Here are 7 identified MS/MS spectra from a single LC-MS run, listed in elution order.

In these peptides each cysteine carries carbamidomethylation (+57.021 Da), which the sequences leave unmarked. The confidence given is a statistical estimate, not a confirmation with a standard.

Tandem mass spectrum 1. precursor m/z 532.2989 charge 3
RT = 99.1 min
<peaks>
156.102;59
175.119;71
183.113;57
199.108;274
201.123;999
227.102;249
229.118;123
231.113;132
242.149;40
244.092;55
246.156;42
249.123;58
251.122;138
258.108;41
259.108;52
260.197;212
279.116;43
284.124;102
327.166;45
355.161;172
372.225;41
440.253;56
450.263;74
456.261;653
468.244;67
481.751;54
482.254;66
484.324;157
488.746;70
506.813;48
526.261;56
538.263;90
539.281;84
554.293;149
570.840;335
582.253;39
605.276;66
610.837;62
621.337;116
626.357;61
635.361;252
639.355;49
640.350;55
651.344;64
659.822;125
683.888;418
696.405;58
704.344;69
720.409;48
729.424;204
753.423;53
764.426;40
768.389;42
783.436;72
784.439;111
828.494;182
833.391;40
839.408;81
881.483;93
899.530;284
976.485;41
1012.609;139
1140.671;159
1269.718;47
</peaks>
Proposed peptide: DIPEGALAVSRPELK
Conf.: very high, 99%
Next best: none found
Modifications: none
Calculated monoisotopic mass: 1593.8726 Da
Precursor mass error: +1.4 ppm
Matched intensity: 64%
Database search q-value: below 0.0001
Species: Aquifex aeolicus
Fragment assignments: y2+ 260.197 | y6+ 729.424 | y7+ 828.494 | y8+ 899.530 | y9+ 1012.609 | y9++ 506.813 | y11+ 1140.671 | y11++ 570.840 | y12+ 1269.718 | y12++ 635.361 | y13++ 683.888 | y13+++ 456.261 | b2+ 229.118 | y12-H2O++ 626.357 | a2+ 201.123 | int. PE-CO 199.108 | int. PE 227.102 | int. GAL 242.149 | int. EGA 258.108 | int. PEG 284.124 | int. PEGA 355.161 | int. PEGAL 468.244 | int. PEGALA 539.281
Further peaks fit a co-eluting peptide: TAVHEILEVDDDIK (3+, m/z 532.94): b5+ 538.263 | y5+ 605.276 | b6+ 651.344 | y6+ 704.344 | b7+ 764.426 | y7+ 833.391

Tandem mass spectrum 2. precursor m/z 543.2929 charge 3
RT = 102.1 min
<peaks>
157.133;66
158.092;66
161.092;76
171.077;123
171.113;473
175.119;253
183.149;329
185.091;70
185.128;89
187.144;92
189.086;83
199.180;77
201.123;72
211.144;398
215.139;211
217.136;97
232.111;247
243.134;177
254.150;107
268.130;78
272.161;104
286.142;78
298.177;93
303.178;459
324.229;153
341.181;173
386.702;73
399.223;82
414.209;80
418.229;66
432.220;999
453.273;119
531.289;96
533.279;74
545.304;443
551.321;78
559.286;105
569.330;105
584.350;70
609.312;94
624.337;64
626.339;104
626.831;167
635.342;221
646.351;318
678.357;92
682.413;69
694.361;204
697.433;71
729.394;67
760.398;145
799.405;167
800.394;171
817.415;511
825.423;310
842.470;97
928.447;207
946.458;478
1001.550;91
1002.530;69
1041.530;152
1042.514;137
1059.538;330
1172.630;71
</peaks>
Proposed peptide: AVTSPLLEGNTIEGAR
Conf.: very high, 99%
Next best: none found
Modifications: none
Calculated monoisotopic mass: 1626.8577 Da
Precursor mass error: -0.5 ppm
Matched intensity: 80%
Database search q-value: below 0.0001
Species: Aquifex aeolicus
Fragment assignments: y1+ 175.119 | y3+ 303.178 | y4+ 432.220 | y5+ 545.304 | y6+ 646.351 | y7+ 760.398 | y8+ 817.415 | y9+ 946.458 | y10+ 1059.538 | y11+ 1172.630 | y12++ 635.342 | b2+ 171.113 | b3+ 272.161 | b6+ 569.330 | b7+ 682.413 | y1-NH3+ 158.092 | y4-H2O+ 414.209 | y8-H2O+ 799.405 | y8-NH3+ 800.394 | y9-H2O+ 928.447 | y10-H2O+ 1041.530 | y10-NH3+ 1042.514 | y12-H2O++ 626.339 | y12-NH3++ 626.831 | b3-H2O+ 254.150 | b4-H2O+ 341.181 | b6-H2O+ 551.321 | int. TS-CO 161.092 | int. TS-H2O 171.077 | int. PL-CO 183.149 | int. SP 185.091 | int. TI-CO 187.144 | int. TS 189.086 | int. VT 201.123 | int. PL 211.144 | int. TI 215.139 | int. LE 243.134 | int. TSP-H2O 268.130 | int. TSP 286.142 | int. SPL 298.177 | int. PLL 324.229 | int. TSPL 399.223 | int. PLLE 453.273 | int. PLLEGN 624.337

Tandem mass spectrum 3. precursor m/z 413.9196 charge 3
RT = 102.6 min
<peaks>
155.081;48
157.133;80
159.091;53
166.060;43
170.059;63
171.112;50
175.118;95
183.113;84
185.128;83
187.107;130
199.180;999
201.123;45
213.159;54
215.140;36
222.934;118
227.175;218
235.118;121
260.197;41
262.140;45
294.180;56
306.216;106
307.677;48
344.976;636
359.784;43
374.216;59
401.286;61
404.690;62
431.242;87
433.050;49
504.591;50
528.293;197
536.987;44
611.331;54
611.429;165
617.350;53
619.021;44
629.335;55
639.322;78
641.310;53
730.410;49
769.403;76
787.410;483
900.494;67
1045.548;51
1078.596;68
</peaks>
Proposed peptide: LILIGTTPHFK
Conf.: very high, 99%
Next best: none found
Modifications: none
Calculated monoisotopic mass: 1238.7387 Da
Precursor mass error: -1.4 ppm
Matched intensity: 47%
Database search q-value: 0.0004
Species: Aquifex aeolicus
Fragment assignments: y2+ 294.180 | y3+ 431.242 | y4+ 528.293 | y5+ 629.335 | y7+ 787.410 | y8+ 900.494 | b2+ 227.175 | y5-H2O+ 611.331 | y7-H2O+ 769.403 | a2+ 199.180 | int. IG 171.112 | int. PH 235.118

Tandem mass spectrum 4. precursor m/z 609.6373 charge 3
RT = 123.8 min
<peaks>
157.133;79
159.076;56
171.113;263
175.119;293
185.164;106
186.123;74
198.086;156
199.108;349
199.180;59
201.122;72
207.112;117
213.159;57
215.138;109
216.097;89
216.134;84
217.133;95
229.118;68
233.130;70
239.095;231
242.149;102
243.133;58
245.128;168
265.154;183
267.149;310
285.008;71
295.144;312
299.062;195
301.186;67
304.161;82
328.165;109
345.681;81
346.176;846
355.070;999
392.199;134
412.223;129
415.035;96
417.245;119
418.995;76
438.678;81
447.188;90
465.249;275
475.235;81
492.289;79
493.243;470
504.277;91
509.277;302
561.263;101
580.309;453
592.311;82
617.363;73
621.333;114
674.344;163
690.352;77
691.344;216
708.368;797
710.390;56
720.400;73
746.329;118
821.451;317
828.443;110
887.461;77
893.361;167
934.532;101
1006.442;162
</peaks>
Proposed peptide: SKENTGEM[+15.9949]LLQYLER
Conf.: very high, 99%
Next best: none found
Modifications: oxidation on M8
Calculated monoisotopic mass: 1825.8880 Da
Precursor mass error: +1.1 ppm
Matched intensity: 39%
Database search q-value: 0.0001
Species: Aquifex aeolicus
Fragment assignments: y1+ 175.119 | y2+ 304.161 | y3+ 417.245 | y4+ 580.309 | y5+ 708.368 | y6+ 821.451 | y7+ 934.532 | b2+ 216.134 | b7+ 746.329 | b8+ 893.361 | b8++ 447.188 | b9+ 1006.442 | y5-H2O+ 690.352 | y5-NH3+ 691.344 | y5-H2O++ 345.681 | y5-NH3++ 346.176 | b2-NH3+ 199.108 | b8-NH3++ 438.678

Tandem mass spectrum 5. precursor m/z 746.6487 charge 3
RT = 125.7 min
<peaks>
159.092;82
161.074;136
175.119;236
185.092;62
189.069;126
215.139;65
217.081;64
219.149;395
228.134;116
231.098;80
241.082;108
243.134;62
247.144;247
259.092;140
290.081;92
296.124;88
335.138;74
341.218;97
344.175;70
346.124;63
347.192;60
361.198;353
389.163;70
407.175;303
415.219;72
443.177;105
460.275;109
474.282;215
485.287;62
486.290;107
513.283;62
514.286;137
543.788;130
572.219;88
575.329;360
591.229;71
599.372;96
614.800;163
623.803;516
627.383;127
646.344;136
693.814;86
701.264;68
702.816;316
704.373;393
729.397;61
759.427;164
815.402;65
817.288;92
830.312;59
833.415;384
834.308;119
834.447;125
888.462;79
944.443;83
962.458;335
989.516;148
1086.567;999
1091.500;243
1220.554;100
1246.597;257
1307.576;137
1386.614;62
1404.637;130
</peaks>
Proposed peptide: GMECLNEPSEEEEETLWR
Conf.: very high, 99%
Next best: none found
Modifications: only the fixed ones
Calculated monoisotopic mass: 2236.9253 Da
Precursor mass error: -0.4 ppm
Matched intensity: 51%
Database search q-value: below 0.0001
Species: Aquifex aeolicus
Fragment assignments: y1+ 175.119 | y2+ 361.198 | y3+ 474.282 | y4+ 575.329 | y5+ 704.373 | y6+ 833.415 | y7+ 962.458 | y8+ 1091.500 | y9+ 1220.554 | y10+ 1307.576 | y11+ 1404.637 | y11++ 702.816 | b2+ 189.069 | b5+ 591.229 | b7+ 834.308 | y2-NH3+ 344.175 | y6-H2O+ 815.402 | y7-H2O+ 944.443 | y11-H2O+ 1386.614 | y11-H2O++ 693.814 | b7-NH3+ 817.288 | a2+ 161.074 | int. PS 185.092 | int. TL 215.139 | int. SE 217.081 | int. LN 228.134 | int. ET 231.098 | int. EE-H2O 241.082 | int. EE 259.092 | int. EC 290.081 | int. SEE 346.124 | int. EPSE 443.177 | int. PSEEE 572.219 | int. PSEEEE 701.264 | Imm-W 159.092

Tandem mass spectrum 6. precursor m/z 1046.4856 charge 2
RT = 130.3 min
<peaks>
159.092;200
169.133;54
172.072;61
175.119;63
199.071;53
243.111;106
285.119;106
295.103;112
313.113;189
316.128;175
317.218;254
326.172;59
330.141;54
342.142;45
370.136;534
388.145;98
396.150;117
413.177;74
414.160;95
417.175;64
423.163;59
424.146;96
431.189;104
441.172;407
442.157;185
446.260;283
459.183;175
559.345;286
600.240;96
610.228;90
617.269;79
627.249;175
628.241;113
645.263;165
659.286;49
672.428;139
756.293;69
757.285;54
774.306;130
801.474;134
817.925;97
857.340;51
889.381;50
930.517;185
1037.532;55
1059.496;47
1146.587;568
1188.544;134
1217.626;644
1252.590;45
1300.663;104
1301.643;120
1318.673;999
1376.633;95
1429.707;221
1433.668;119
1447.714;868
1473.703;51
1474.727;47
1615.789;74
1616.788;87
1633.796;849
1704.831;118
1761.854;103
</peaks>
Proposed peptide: ESNGAWETATDEEIIEGIK
Conf.: very high, 99%
Next best: none found
Modifications: none
Calculated monoisotopic mass: 2090.9644 Da
Precursor mass error: -3.7 ppm
Matched intensity: 83%
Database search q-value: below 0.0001
Species: Aquifex aeolicus
Fragment assignments: y3+ 317.218 | y4+ 446.260 | y5+ 559.345 | y6+ 672.428 | y7+ 801.474 | y8+ 930.517 | y10+ 1146.587 | y11+ 1217.626 | y12+ 1318.673 | y13+ 1447.714 | y14+ 1633.796 | y15+ 1704.831 | y16+ 1761.854 | b4+ 388.145 | b5+ 459.183 | b6+ 645.263 | b7+ 774.306 | y12-H2O+ 1300.663 | y12-NH3+ 1301.643 | y13-H2O+ 1429.707 | y14-H2O+ 1615.789 | b2-H2O+ 199.071 | b3-H2O+ 313.113 | b4-H2O+ 370.136 | b5-H2O+ 441.172 | b5-NH3+ 442.157 | b6-H2O+ 627.249 | b6-NH3+ 628.241 | b7-H2O+ 756.293 | b7-NH3+ 757.285 | b8-H2O+ 857.340 | a5+ 431.189 | a6+ 617.269 | int. NG 172.072 | int. NGA 243.111 | int. WE 316.128 | int. SNGA 330.141 | int. WET 417.175 | Imm-W 159.092 | y14-H2O+ M+1 1616.788

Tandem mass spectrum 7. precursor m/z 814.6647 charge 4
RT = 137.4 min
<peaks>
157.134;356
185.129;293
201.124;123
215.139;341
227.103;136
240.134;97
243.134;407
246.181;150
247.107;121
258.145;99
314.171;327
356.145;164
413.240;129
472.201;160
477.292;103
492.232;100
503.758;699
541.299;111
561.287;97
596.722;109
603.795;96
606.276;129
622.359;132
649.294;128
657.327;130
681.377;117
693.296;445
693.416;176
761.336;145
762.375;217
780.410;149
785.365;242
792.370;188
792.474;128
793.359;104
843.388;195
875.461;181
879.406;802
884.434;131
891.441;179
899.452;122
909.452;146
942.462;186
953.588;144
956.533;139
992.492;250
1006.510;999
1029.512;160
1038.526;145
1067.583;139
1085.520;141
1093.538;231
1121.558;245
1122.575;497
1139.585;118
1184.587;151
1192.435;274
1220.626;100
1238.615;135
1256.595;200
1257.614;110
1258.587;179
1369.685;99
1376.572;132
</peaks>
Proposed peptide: AIEVGAEDVQPGEEVHIIYTVPEELYEVK
Conf.: high, 90%
Next best: none found
Modifications: none
Calculated monoisotopic mass: 3254.6235 Da
Precursor mass error: +1.9 ppm
Matched intensity: 40%
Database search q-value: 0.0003
Species: Aquifex aeolicus
Fragment assignments: y2+ 246.181 | y6+ 780.410 | y7+ 909.452 | y8+ 1006.510 | y8++ 503.758 | y11+ 1369.685 | y19++ 1122.575 | b2+ 185.129 | b3+ 314.171 | b4+ 413.240 | b6+ 541.299 | b8+ 785.365 | b9+ 884.434 | b23++ 1238.615 | y7-H2O+ 891.441 | a2+ 157.134 | int. PEE 356.145 | int. EDVQ 472.201 | int. PGEEVH 649.294 | int. PEELYE 761.336

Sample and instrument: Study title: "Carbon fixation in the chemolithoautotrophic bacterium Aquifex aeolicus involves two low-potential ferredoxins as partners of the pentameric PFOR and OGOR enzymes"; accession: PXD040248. The biological source of the sample is Aquifex aeolicus. The sample: strain: VF5; material: cells; medium: SME mineral medium with thiosulfate under H2/CO2; time: late exponential phase; extract: total protein extract (5% SDS), S-Trap digestion. Digested with trypsin. The instrument in this experiment was Q Exactive; ions were fragmented by HCD.